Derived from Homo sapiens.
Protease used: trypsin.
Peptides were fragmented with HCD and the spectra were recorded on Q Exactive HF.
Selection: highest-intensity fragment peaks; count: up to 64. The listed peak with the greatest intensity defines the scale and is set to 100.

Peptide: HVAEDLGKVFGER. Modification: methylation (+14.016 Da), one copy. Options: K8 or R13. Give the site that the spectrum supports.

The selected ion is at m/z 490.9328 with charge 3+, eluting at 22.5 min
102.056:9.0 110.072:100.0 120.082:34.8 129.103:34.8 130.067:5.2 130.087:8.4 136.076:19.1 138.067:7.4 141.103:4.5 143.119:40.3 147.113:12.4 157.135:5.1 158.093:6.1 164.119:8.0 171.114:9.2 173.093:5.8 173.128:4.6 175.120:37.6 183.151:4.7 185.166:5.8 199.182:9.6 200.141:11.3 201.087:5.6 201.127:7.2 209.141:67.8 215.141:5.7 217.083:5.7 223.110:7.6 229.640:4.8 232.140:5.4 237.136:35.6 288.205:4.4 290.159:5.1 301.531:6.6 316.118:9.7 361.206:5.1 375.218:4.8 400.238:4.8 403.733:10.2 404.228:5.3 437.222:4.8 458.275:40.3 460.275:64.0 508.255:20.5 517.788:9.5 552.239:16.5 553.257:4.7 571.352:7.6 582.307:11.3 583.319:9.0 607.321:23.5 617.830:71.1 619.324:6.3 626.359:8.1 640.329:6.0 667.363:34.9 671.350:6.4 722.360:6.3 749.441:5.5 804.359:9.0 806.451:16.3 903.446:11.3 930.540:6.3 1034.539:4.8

Take y1 at 175.120, y4 at 508.255 and y5 at 607.321: this evidence fits K8 and not R13. K8 is the site: HVAEDLGK(me)VFGER.

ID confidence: fairly confident, 90%
Peak labels: 102.056 (imm(E)) | 110.072 (imm(H)) | 120.082 (imm(F)) | 143.119 (int(VA-CO)) | 158.093 (y1-NH3) | 171.114 (int(VA)) | 173.093 (int(AE-CO)) | 175.120 (y1) | 200.141 (int(GK(me))) | 201.087 (int(AE)) | 209.141 (a2) | 237.136 (b2) | 290.159 (b3-H2O) | 316.118 (int(AED)) | 375.218 (y6++) | 403.733 (y7++) | 437.222 (b4) | 460.275 (y8++) | 508.255 (y4) | 517.788 (y9++) | 552.239 (b5) | 582.307 (y10++) | 607.321 (y5) | 617.830 (y11++) | 640.329 (b12-NH3++) | 667.363 (y12++) | 722.360 (b7) | 749.441 (y6) | 806.451 (y7)